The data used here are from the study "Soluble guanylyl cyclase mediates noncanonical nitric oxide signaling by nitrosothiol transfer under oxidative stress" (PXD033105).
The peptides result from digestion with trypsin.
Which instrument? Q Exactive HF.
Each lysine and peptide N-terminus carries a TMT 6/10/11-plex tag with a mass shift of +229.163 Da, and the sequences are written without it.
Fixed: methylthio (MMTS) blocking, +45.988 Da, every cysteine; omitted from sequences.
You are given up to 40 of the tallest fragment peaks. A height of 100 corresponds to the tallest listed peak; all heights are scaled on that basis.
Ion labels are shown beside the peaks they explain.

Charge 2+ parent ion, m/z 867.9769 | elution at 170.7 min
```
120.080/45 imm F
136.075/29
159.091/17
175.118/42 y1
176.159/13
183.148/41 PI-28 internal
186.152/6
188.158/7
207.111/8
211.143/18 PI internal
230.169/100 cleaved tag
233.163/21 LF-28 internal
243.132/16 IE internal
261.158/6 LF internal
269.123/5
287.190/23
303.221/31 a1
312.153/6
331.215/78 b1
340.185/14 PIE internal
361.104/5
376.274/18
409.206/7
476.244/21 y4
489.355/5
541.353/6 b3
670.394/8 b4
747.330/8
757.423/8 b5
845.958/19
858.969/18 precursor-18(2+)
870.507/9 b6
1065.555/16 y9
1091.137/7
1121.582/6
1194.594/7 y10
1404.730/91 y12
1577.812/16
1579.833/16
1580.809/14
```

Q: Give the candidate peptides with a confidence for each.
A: TPIESLFIEATER
Confidence: 0.99

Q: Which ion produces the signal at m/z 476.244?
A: m/z 476.244 is identified as y4, representing the last 4 residues (ATER), charge 1+.

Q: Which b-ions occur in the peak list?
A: b1, b3, b4, b5 and b6.

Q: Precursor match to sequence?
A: Calculation gives m/z 867.9774, hence an error of -0.6 ppm.